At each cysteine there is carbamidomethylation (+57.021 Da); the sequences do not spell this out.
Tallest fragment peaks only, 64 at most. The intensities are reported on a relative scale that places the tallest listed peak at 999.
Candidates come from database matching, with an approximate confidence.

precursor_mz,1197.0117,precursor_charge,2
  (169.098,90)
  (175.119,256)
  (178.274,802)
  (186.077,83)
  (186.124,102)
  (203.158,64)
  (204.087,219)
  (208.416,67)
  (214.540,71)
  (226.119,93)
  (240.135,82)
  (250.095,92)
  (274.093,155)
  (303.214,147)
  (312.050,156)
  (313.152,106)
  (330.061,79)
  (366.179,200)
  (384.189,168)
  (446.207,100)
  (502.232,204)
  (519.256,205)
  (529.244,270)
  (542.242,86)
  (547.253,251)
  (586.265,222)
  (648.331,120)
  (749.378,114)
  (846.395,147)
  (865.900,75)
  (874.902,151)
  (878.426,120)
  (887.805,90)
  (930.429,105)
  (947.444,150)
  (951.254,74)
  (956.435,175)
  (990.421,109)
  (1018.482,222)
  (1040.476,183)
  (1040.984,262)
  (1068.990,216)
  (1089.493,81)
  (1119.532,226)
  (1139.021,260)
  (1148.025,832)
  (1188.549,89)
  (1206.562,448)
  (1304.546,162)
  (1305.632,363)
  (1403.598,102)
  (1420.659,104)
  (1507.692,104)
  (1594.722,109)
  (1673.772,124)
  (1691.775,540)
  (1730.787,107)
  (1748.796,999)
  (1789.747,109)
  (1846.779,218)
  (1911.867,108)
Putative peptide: TGGPAYGPSSDVSTAS[+79.9663]ETESEKR (99%)
Elemental formula: C94H150N27O44P | Matched intensity: 72% | Cleavages seen: 11 of 22 | Order taken from the database: T1-P4, P8-D11, S13-S16, E19-E21
Fragment matches:
m/z 169.098: int(PA)
m/z 175.119: y1
m/z 226.119: int(GPA)
m/z 303.214: y2
m/z 313.152: b4
m/z 366.179: b5-H2O
m/z 384.189: b5
m/z 519.256: a6
m/z 529.244: b6-H2O
m/z 547.253: b6
m/z 586.265: b7-H2O
m/z 648.331: y5
m/z 749.378: y6
m/z 846.395: y16-H3PO4++
m/z 874.902: y17-H3PO4++
m/z 878.426: y7
m/z 947.444: y8-H3PO4
m/z 956.435: y18-H3PO4++
m/z 990.421: b11
m/z 1018.482: y9-H3PO4
m/z 1040.476: y20-H3PO4++
m/z 1040.984: y20-H3PO4++ isotope
m/z 1068.990: y21-H3PO4++
m/z 1089.493: b12
m/z 1119.532: y10-H3PO4
m/z 1148.025: p-H3PO4++
m/z 1206.562: y11-H3PO4
m/z 1304.546: y11
m/z 1305.632: y12-H3PO4
m/z 1403.598: y12
m/z 1420.659: y13-H3PO4
m/z 1507.692: y14-H3PO4
m/z 1594.722: y15-H3PO4
m/z 1691.775: y16-H3PO4
m/z 1748.796: y17-H3PO4
m/z 1789.747: y16
m/z 1846.779: y17
m/z 1911.867: y18-H3PO4

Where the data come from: The study's record names Saccharomyces cerevisiae and Homo sapiens. Conditions of this sample: extract: phosphopeptides (Fe(III)-IMAC enrichment). The mass spectrometer used for acquisition was Orbitrap Fusion Lumos.